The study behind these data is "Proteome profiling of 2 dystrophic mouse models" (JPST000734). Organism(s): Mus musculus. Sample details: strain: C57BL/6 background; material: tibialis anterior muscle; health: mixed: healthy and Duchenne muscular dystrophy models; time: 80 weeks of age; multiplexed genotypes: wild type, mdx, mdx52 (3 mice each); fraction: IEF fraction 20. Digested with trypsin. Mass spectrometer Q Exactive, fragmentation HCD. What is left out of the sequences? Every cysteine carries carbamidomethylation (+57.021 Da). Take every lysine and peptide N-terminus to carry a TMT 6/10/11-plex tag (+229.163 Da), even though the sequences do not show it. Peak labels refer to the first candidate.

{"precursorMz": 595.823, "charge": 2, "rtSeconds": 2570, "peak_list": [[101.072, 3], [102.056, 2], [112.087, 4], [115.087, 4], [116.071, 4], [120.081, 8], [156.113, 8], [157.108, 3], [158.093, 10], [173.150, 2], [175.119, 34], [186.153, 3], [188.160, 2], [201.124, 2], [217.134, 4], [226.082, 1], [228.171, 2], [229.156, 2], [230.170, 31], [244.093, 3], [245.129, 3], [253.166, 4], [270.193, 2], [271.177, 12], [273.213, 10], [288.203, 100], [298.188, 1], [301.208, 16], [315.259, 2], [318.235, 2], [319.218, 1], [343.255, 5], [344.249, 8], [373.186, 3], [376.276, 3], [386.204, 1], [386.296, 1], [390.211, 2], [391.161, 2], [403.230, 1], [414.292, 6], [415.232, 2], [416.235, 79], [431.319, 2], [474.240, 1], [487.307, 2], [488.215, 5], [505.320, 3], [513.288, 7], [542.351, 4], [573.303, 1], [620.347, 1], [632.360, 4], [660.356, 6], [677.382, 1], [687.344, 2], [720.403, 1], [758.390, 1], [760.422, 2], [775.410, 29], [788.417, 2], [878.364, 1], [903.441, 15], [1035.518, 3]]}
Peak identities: [(288.203, "y2"), (416.235, "b2"), (175.119, "y1"), (230.170, "tag ion"), (775.410, "y6"), (301.208, "b1"), (903.441, "b6"), (271.177, "y2-NH3"), (158.093, "y1-NH3"), (273.213, "a1"), (120.081, "Imm-F"), (513.288, "b3"), (660.356, "b4"), (488.215, "internal DPFQ"), (632.360, "a4"), (217.134, "internal PF-CO"), (112.087, "Imm-R-NH3"), (245.129, "internal PF"), (244.093, "internal QD"), (101.072, "Imm-Q"), (373.186, "internal PFQ"), (157.108, "y1-H2O"), (788.417, "b5"), (760.422, "a5"), (270.193, "y2-H2O"), (391.161, "internal FQD"), (758.390, "y6-NH3"), (386.204, "y3-NH3"), (403.230, "y3")]
Peptide candidates:
1) ADPFQDLR 99%
Monoisotopic mass: 1189.6294 Da; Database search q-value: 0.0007; Organism: Mus musculus; Neutral mass: 1189.631 Da